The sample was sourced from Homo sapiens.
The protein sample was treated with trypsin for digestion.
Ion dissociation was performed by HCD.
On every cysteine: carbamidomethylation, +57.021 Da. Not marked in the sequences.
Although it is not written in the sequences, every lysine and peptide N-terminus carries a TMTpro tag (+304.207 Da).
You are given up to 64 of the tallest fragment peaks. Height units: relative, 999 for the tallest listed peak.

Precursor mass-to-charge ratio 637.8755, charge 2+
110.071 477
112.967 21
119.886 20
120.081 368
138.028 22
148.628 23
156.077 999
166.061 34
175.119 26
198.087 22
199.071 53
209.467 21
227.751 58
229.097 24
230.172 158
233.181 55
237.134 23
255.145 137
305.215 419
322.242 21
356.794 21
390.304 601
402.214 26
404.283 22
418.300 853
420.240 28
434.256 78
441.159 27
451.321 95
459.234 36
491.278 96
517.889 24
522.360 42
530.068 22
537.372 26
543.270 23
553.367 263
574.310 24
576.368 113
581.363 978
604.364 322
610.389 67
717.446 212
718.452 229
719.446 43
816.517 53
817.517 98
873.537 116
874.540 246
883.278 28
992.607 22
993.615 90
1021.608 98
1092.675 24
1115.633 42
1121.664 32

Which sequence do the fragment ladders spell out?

The precursor at m/z 637.8755 with charge 2+ has a neutral mass of 1273.736 Da.

y series, read from the C-terminus, beginning at water plus a proton (19.018):
y1 156.077: +137.059 = H
y2 255.145: +99.068 = V
y3 402.214: +147.069 = F
y4 459.234: +57.020 = G
How far from the last y ion to MH+? 815.51 = a gap that this step does not resolve

b ions, from the N-terminus, starting at a proton (1.007):
b1 434.256: +433.249 = E with the terminal +304.21
b2 491.278: +57.022 = G
b3 604.364: +113.086 = L/I
b4 717.446: +113.082 = L/I
b5 816.517: +99.071 = V
b6 873.537: +57.020 = G
Going from the last b ion to the whole peptide (MH+ minus water): 383.20 = a gap that this step does not resolve

The peptide that matches is EGLIVGFVH, with a calculated mass of 1273.736 Da. Caveat: nothing in these steps tells L from I.

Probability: 99%
Peak assignments: 110.071 H immonium, 120.081 F immonium, 156.077 y1, 237.134 y2-H2O, 255.145 y2, 305.215 intact tag, 402.214 y3, 434.256 b1, 459.234 y4, 491.278 b2, 576.368 a3, 604.364 b3, 717.446 b4, 816.517 b5, 873.537 b6